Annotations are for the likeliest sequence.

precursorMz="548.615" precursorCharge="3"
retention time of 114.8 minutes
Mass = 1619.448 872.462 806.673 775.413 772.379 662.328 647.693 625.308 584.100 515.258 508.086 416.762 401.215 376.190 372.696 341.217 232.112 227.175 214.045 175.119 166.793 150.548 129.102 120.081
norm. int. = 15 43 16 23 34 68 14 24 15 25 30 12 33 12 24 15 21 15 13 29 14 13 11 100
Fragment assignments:
  120.081 imm F
  662.328 y_5
  872.462 y_7
  772.379 b_6
  401.215 y_3
  175.119 y_1
  515.258 y_4
  625.308 b_5
  775.413 y_6
Putative peptide: VPQNWFPIFNPER
Assignment confidence: 99%
Calculated monoisotopic mass: 1642.8256 Da; Share of listed intensity explained: 61%; Protein match: Mitochondrial genome maintenance exonuclease 1 (MGME1, Q9BQP7); Protein positions: 96-108; Precursor neutral mass: 1642.823 Da; Order not fixed by the main ion series: V1-W5, P11-E12

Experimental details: The material is from Homo sapiens. Recorded for this sample: strain: MDA-MB-231; material: cell lysate; extract: RNA pull-down with biotinylated antisense probe, on-bead tryptic digest. For digestion, trypsin was used. The instrument was Orbitrap Exploris 480, and the fragmentation method was HCD.